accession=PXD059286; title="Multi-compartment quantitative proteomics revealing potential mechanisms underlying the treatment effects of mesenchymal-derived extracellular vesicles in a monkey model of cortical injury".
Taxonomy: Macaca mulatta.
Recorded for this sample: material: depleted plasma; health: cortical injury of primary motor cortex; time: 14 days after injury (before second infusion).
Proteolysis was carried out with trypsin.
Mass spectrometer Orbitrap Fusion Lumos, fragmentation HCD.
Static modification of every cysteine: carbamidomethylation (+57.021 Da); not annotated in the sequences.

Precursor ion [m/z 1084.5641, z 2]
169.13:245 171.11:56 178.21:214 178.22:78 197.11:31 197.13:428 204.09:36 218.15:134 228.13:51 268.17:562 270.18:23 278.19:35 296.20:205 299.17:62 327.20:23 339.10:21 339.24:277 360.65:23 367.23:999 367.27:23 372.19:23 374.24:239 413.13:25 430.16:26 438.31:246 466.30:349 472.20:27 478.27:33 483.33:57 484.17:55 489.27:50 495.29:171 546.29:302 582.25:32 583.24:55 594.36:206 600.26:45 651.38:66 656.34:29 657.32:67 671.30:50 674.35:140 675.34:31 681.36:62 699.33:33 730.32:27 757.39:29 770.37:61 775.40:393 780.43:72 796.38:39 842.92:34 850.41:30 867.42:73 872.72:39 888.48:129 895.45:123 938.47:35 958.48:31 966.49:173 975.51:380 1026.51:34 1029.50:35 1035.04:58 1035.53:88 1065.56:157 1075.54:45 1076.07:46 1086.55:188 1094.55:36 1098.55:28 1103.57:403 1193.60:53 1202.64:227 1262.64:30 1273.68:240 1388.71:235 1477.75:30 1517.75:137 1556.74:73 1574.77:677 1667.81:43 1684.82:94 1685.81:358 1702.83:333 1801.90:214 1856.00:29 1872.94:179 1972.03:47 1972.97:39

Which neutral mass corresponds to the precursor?
2167.114 Da, obtained as 2 × (m/z − 1.00728).

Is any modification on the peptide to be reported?
No, there is none to report.

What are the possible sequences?
VPVAVQGEDAVQSLTQGDGVAK (confidence 99%)

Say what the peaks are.
169.13 -> a2, 171.11 -> internal VA, 197.13 -> b2, 218.15 -> y2, 228.13 -> internal VQ, 268.17 -> internal PVA, 270.18 -> internal VAV, 278.19 -> b3-H2O, 296.20 -> b3, 299.17 -> internal AVQ, 339.24 -> a4, 367.23 -> b4, 374.24 -> y4, 430.16 -> internal QGED, 438.31 -> a5, 466.30 -> b5, 489.27 -> y5, 495.29 -> internal PVAVQ, 546.29 -> y6, 594.36 -> b6, 651.38 -> b7, 656.34 -> y7-H2O, 657.32 -> y7-NH3, 674.35 -> y7, 757.39 -> y8-H2O, 775.40 -> y8, 780.43 -> b8, 888.48 -> y9, 895.45 -> b9, 958.48 -> y10-NH3, 966.49 -> b10, 975.51 -> y10, 1035.04 -> y21++, 1035.53 -> y21++ 13C, 1065.56 -> b11, 1086.55 -> y11-NH3, 1103.57 -> y11, 1202.64 -> y12, 1262.64 -> b13-H2O, 1273.68 -> y13, 1388.71 -> y14, 1477.75 -> b15-NH3, 1517.75 -> y15, 1556.74 -> y16-H2O, 1574.77 -> y16, 1684.82 -> y17-H2O, 1685.81 -> y17-NH3, 1702.83 -> y17, 1801.90 -> y18, 1872.94 -> y19

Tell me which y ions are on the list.
y2, y4, y5, y6, y7, y8, y9, y10, y11, y12, y13, y14, y15, y16, y17, y18, y19 and y21.

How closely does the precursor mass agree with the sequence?
Theoretical m/z = 1084.5633, thus error = +0.7 ppm.

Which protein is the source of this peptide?
Complement C3 (C3, H9EXI6), residues 387 to 408; the same sequence is also encoded elsewhere (other genes: 1).